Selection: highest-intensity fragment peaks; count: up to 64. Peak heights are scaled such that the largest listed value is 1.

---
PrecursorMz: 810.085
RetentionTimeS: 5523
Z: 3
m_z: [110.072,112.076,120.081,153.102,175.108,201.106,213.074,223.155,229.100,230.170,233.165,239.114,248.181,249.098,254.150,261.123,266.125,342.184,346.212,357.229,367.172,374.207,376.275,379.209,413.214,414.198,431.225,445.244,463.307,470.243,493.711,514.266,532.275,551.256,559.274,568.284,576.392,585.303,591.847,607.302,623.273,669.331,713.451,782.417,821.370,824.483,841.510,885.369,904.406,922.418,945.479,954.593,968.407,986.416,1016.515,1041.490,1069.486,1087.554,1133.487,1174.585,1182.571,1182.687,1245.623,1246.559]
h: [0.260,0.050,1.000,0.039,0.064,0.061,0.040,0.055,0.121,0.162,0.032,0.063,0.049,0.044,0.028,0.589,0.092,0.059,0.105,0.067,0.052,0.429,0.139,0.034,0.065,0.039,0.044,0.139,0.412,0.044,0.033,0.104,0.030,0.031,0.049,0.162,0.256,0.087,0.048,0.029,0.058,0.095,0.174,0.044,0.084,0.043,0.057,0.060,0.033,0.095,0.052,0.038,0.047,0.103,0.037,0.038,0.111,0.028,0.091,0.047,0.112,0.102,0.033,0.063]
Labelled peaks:
mz,ion
110.072,H immonium
120.081,F immonium
201.106,internal PM-CO
223.155,y2-H2O++
229.100,internal PM
230.170,intact tag
266.125,internal QH
342.184,internal LPM
357.229,y4++
376.275,y1
379.209,internal LQH
463.307,y2
470.243,internal PMLQ
559.274,b3-CH4SO
576.392,y3
591.847,y8++
607.302,internal PMLQH
623.273,b3
713.451,y4
821.370,b5-CH4SO
824.483,y5-NH3
841.510,y5
885.369,b5
922.418,b6-CH4SO
954.593,y6
968.407,b6-H2O
986.416,b6
1069.486,b7-CH4SO
1133.487,b7
1182.571,b8-CH4SO
1182.687,y8
1246.559,b8
Best candidate: [+229.1629]-M[+15.9949]MDFDTFLPMLQHISK[+229.1629]
ID confidence: 0.50
Next best: [+229.1629]-MM[+15.9949]DFDTFLPMLQHISK[+229.1629] (prob. 0.45)
The site of the modification is ambiguous.

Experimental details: The sample under study is from Equus caballus. Sample conditions: strain: Warmblood; material: gluteus medius muscle; mixed groups: myofibrillar myopathy and control horses in one TMT10 set; extract: RIPA buffer protein extract, tryptic peptides. Peptides were produced with trypsin as the protease. Instrument | Q Exactive HF.